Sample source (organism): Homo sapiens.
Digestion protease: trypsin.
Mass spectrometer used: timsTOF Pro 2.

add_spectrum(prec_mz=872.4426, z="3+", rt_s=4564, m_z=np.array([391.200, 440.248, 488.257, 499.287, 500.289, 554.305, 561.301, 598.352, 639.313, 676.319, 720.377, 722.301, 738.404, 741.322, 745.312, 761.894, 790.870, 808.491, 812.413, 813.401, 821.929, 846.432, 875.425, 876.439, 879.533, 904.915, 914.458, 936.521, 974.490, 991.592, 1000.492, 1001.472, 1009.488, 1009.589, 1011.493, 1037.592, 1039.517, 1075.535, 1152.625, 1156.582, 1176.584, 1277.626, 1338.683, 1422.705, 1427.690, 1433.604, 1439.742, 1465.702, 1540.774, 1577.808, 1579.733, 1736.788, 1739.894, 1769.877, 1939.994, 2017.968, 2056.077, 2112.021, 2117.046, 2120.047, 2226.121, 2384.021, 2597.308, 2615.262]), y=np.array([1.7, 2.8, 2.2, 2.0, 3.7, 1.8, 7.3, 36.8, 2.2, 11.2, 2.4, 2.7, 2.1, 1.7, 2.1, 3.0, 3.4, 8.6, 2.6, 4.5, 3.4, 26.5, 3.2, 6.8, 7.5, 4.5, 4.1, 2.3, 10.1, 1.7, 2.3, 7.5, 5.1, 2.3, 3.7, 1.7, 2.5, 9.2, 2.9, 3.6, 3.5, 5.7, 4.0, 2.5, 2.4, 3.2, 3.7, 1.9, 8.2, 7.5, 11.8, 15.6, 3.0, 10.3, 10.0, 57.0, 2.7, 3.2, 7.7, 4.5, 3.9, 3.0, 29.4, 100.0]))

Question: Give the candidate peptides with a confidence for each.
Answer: {"VDKGVVPLAGTDGETTTQGLDGLSER": "high, 99%"}

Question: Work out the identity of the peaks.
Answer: y_3 (391.200); int PLAGT (440.248); b_5 (499.287); y_5 (561.301); b_6 (598.352); y_12(2+) (639.313); y_6 (676.319); b_15(2+) (720.377); b_16-H2O(2+) (761.894); b_8 (808.491); b_17-H2O(2+) (812.413); y_8 (846.432); b_18-H2O(2+) (876.439); b_9 (879.533); y_9 (974.490); y_20-H2O(2+) (1000.492); y_20(2+) (1009.488); b_11 (1037.592); y_10 (1075.535); b_12 (1152.625); b_24(2+) (1156.582); y_11 (1176.584); y_12 (1277.626); b_14 (1338.683); b_15-NH3 (1422.705); b_15 (1439.742); b_16 (1540.774); y_17 (1736.788); b_18 (1769.877); b_20 (1939.994); y_20 (2017.968); b_22 (2112.021); y_21 (2117.046)

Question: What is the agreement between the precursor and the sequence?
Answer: Calc. m/z 872.4435, error -1.0 ppm.

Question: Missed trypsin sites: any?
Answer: 1, C-terminal to K3.

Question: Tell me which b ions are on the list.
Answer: b5, b6, b8, b9, b11, b12, b14, b15, b16, b18, b20, b22 and b24.

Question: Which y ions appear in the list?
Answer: y3, y5, y6, y8, y9, y10, y11, y12, y17, y20 and y21.